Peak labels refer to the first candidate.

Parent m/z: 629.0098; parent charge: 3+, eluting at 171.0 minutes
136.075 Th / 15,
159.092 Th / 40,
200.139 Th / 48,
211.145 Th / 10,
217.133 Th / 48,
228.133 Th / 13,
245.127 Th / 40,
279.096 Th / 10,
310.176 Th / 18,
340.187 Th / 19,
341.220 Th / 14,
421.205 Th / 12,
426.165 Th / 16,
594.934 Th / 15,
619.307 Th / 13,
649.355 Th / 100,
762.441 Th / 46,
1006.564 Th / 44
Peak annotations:
310.176	y2
649.355	y5
762.441	y6
1006.564	y8
228.133	b2
341.220	b3
619.307	b5
421.205	y3-H2O
200.139	a2
211.145	internal-IP
217.133	internal-PF-CO
245.127	internal-PF
279.096	internal-DY
340.187	internal-PLE
426.165	internal-DYF
136.075	imm. Y
Likeliest peptide: NLIDYFIPFLPLEYK, 99%
PTMs: none
Elemental formula: C95H137N17O23
Monoisotopic mass: 1884.0073 Da
Share of listed intensity explained: 89%
Cleavages seen: 7 of 14
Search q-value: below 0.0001
Organism: Mus musculus
Precursor neutral mass: 1884.008 Da
Residues the ladder does not order: N1-L2, D4-Y5, F6-I7, P8-F9, P11-E13, Y14-K15

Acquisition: The biological material was derived from Mus musculus. Sample details: material: inferior vena cava tissue; time: postoperative day 7. The sample was digested using trypsin. Which instrument? Q Exactive HF.